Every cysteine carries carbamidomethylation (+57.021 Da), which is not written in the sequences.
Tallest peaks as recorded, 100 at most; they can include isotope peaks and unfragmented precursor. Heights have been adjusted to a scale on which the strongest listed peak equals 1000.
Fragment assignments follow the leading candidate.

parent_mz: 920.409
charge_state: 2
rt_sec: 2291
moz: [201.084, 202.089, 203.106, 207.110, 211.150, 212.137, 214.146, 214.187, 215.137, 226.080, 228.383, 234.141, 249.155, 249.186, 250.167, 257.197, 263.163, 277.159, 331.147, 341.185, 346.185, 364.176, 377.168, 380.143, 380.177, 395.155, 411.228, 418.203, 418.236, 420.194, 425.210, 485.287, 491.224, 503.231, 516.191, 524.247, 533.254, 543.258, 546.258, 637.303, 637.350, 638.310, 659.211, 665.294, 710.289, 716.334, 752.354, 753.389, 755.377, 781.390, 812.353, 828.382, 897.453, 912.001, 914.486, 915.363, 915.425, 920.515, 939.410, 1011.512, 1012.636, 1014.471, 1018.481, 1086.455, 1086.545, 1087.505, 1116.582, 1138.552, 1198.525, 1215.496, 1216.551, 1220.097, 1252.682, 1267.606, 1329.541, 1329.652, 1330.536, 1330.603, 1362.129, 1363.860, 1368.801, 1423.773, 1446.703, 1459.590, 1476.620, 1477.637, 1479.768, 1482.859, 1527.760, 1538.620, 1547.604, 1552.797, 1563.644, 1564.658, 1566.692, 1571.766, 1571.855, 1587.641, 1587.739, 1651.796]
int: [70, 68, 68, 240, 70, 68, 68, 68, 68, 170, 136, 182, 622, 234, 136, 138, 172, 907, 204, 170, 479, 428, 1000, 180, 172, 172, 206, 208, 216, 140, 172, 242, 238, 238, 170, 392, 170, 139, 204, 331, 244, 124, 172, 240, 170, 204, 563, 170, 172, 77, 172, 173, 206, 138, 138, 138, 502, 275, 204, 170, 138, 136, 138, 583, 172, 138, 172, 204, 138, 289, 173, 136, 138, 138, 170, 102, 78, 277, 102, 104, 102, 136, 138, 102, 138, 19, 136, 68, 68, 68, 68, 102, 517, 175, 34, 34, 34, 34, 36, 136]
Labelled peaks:
377.168 y(3)
277.159 b(2)
249.155 a(2)
1086.455 y(9)
752.354 y(6)
1563.644 y(13)
915.425 y(7)
346.185 b(3)-H2O
364.176 b(3)
524.247 y(4)
637.303 y(5)
1215.496 y(10)
665.294 y(11)++
1564.658 y(13) isotope
1329.541 y(11)
1476.620 y(12)
1198.525 y(10)-NH3
638.310 y(5) isotope
1459.590 y(12)-NH3
1330.536 y(11) isotope
1477.637 y(12) isotope
Sequences that fit: {"IYSFNEGNYDLFDDK": "high"}
Theoretical neutral mass: 1838.7999 Da
Matched intensity: 40%
Protein's organism: Corchorus olitorius
Residues whose order the peaks leave open: I1-Y2, G7-N8, D13-K15

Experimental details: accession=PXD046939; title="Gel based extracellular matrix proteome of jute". Species of origin: Corchorus olitorius. Recorded for this sample: strain: O-4; material: seedling. The digest was prepared with trypsin. Spectra from TripleTOF 6600.